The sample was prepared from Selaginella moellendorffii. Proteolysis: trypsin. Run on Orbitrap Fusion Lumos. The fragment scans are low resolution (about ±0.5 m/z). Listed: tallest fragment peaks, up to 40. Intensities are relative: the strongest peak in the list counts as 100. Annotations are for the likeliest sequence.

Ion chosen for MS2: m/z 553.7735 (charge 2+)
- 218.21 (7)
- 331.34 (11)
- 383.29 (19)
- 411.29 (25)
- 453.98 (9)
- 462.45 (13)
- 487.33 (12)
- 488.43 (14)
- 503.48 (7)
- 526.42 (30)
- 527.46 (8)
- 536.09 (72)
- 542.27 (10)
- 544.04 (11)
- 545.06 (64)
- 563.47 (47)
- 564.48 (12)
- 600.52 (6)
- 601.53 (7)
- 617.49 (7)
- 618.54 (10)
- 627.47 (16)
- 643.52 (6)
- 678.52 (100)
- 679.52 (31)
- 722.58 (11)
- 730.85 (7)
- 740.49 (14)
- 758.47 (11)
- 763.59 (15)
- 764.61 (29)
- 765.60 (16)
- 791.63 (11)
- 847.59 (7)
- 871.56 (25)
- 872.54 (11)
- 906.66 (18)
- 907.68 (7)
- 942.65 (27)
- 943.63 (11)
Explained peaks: 218.21 -> y2 +AK, 331.34 -> y3 +L, 462.45 -> y4 +M, 563.47 -> y5 +T, 678.52 -> y6 +D, 791.63 -> y7 +L, 906.66 -> y8 +D, 453.98 -> y8 2+, 411.29 -> b4-H2O, 526.42 -> b5-H2O, 627.47 -> b6-H2O, 758.47 -> b7-H2O, 871.56 -> b8-H2O, 942.65 -> b9-H2O, 617.49 -> a6, 545.06 -> p-H2O 2+, 527.46 -> b5-H2O isotope, 564.48 -> y5 isotope, 679.52 -> y6 isotope, 872.54 -> b8-H2O isotope, 907.68 -> y8 isotope, 943.63 -> b9-H2O isotope
Proposed sequence: EADLDTMLAK (high)
Calculated monoisotopic mass: 1105.5325 Da
Matched intensity: 65%
Backbone bonds with an ion: 7 of 9
Neutral mass: 1105.532 Da
Order not shown by the fragments: E1-A2, A9-K10